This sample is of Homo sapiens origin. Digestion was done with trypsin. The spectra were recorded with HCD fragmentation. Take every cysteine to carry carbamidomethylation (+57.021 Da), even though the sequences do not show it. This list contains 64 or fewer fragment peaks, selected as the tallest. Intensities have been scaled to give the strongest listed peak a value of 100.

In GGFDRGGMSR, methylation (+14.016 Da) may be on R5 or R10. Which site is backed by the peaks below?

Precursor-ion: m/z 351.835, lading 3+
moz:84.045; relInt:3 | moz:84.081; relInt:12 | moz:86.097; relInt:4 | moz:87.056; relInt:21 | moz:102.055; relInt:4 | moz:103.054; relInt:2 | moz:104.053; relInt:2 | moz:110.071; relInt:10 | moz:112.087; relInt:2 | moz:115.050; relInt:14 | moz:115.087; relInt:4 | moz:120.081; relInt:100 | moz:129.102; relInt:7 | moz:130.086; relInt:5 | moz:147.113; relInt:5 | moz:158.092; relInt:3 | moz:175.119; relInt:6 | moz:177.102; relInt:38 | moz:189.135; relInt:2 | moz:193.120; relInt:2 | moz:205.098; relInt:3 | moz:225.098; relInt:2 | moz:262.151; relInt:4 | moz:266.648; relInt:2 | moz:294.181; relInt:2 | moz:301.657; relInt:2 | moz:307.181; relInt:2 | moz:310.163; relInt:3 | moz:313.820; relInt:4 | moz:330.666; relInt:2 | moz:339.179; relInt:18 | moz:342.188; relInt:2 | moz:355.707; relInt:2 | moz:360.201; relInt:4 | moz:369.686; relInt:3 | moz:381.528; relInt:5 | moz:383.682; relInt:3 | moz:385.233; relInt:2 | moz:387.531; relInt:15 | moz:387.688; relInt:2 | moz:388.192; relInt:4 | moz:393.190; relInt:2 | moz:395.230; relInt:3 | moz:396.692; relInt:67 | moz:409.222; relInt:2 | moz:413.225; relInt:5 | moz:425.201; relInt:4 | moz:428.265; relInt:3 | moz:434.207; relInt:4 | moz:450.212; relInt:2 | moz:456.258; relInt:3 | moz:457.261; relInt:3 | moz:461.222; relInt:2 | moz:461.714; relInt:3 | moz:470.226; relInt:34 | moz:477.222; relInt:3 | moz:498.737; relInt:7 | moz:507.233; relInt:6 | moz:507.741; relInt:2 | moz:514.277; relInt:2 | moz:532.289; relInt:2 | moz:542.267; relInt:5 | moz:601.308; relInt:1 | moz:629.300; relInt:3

The location is R5: GGFDR(me)GGMSR. Ion evidence (y1 at 175.119, y2 at 262.151 and y5 at 507.233) fits R5, not R10.

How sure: 99%
Annotated peaks:
mz,ion
87.056,a2
104.053,imm M
112.087,imm R-NH3
115.050,b2
120.081,imm F
158.092,y1-NH3
175.119,y1
177.102,GF-CO internal
205.098,GF internal
262.151,y2
313.820,y8+++
330.666,y6-NH3++
339.179,y6++
387.688,y7-H2O++
393.190,y3
396.692,y7++
450.212,y4
461.222,y8-H2O++
461.714,y8-NH3++
470.226,y8++
498.737,y9++
507.233,y5